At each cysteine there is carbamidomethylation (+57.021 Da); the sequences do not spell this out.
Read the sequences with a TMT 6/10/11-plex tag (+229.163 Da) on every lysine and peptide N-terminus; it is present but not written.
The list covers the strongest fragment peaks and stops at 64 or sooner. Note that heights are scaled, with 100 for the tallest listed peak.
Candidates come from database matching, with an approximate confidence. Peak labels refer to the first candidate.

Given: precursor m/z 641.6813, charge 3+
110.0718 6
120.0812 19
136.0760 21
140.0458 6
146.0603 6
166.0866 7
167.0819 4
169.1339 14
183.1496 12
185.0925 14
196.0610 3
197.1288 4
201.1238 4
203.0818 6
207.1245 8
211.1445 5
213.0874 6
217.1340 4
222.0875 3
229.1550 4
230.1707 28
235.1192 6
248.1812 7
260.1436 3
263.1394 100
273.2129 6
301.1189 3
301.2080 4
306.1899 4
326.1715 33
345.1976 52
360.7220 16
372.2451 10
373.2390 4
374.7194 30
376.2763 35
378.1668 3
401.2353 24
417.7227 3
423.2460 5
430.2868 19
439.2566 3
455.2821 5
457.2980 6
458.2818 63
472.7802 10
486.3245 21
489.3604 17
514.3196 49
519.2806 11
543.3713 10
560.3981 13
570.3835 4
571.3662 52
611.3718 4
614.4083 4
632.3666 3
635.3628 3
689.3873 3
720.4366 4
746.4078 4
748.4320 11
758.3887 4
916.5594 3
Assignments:
ion	m/z
y1 +F	166.0866
y2 +P	263.1394
y3 +D	378.1668
b2 +GN	401.2353
b3 +I	514.3196
b4 +P	611.3718
b5 +H	748.4320
b5++	374.7194
b6++ +P	423.2460
b7++ +V	472.7802
b10++ +PLD	635.3628
a2	373.2390
a3	486.3245
a5	720.4366
internal-PLD	326.1715
internal-PLDL	439.2566
immonium H	110.0718
immonium F	120.0812
immonium Y	136.0760
intact tag	230.1707
Suggested sequence: GNIPHPVPLDLYDPF - high
Modified residues: only the fixed ones; Molecular formula: C89[13C]4H136N19[15N]O24; Cleavages seen: 10 of 14; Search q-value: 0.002; Neutral mass: 1922.022 Da; Termini: one end was not made by the enzyme

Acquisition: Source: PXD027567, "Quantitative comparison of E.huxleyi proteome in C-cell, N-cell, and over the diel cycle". The sample under study is from Emiliania huxleyi. Cleaved with trypsin. The mass spectrometer used was Q Exactive HF, with HCD as the fragmentation method.